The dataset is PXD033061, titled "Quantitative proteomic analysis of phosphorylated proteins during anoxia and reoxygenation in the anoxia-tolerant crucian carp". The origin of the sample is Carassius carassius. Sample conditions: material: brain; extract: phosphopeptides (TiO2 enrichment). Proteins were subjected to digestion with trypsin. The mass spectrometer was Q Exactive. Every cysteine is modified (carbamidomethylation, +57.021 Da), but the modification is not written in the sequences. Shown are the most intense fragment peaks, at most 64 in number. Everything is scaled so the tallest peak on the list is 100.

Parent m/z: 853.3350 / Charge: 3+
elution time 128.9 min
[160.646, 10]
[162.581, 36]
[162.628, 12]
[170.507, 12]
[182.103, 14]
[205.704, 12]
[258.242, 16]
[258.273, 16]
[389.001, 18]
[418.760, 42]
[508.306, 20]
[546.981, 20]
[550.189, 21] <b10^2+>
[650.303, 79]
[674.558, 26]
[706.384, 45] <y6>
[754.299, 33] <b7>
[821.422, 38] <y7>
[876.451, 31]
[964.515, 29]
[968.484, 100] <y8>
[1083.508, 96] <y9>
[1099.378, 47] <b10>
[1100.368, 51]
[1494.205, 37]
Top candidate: DSGHDLEDDDMNMDFDANNIFK (prob. 0.90)
Elemental formula: C105H152N28O43S2; Calculated mass: 2557.0009 Da; Intensity explained: 44%; Cleavages seen: 6 of 21; Peptide ends: one end was not made by the enzyme